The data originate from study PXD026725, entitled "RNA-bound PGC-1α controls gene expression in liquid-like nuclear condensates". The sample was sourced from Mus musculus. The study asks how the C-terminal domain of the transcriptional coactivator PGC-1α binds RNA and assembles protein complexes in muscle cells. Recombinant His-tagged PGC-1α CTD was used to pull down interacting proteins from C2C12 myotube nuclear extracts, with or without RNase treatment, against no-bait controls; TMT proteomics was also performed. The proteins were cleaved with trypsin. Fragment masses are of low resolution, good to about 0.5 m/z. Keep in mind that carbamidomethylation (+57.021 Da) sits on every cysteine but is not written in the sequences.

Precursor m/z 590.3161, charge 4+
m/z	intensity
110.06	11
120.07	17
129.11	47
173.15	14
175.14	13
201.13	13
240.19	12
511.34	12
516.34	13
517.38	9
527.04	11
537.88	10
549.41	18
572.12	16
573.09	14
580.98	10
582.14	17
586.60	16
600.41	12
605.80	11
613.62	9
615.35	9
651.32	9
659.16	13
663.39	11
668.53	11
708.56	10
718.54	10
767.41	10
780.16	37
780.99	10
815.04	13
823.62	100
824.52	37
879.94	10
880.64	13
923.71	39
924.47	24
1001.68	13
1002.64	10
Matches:
- KEVGVSISGSTVREEHFEVLR 99%
Modifications: none
Molecular formula: C102H168N30O34
Monoisotopic mass: 2357.2339 Da
Mass error: +0.6 ppm
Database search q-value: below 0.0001
Protein match: Titin (Ttn, A2ASS6)
Order not fixed by the main ion series: K1-V3, G4-V5, S8-R13, E14-H16, E18-L20
Peaks accounted for:
ion	m/z
imm H	110.06
imm F	120.07
y1	175.14
b2-H2O	240.19
y4	516.34
y14^3	549.41
b6	600.41
b17^3	615.35
b13^2	651.32
y5	663.39
y13^2 or b15^2	780.16
y14^2	823.62
y15^2	879.94
y16^2	923.71
y18^2	1001.68